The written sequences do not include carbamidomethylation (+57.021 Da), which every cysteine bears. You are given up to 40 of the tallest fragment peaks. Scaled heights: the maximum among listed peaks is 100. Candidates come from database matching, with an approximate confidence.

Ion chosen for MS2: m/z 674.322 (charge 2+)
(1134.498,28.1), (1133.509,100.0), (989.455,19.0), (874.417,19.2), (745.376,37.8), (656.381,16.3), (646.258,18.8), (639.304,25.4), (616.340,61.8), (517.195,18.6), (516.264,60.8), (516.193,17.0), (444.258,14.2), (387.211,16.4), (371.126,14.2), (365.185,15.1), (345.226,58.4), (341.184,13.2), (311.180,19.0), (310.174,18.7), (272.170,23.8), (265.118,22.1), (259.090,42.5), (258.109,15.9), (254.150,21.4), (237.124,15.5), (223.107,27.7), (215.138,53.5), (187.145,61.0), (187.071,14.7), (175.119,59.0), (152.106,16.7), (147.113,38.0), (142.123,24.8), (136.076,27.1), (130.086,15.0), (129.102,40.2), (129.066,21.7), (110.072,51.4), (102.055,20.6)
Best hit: LTGSDEETATAPR - very strong, 99%
Mods: none
Intensity explained: 45%
Species: Danio rerio
Residues whose order the peaks leave open: L1-T2, G3-S4, T8-A9, T10-A11
Peak annotations: 175.119 y1, 272.170 y2, 444.258 y4, 616.340 y6, 745.376 y7, 874.417 y8, 989.455 y9, 1133.509 y11, 215.138 b2, 254.150 b3-H2O, 341.184 b4-H2O, 187.145 a2, 259.090 internal EE, 102.055 imm(E)

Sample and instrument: The biological source of the sample is Danio rerio. 25 larval heads lysed in LYSE buffer with beads and sonication; iST kit (PreOmics) digestion; C18 nano-LC (Ultimate 3000 RSLCnano) on Q Exactive, HCD; MaxQuant label-free quantification. Conditions of this sample: material: larval heads. Protease for the digest: trypsin. The instrument used was Q Exactive. Processing: isotope clusters collapsed and converted to charge 1; other peaks left as measured.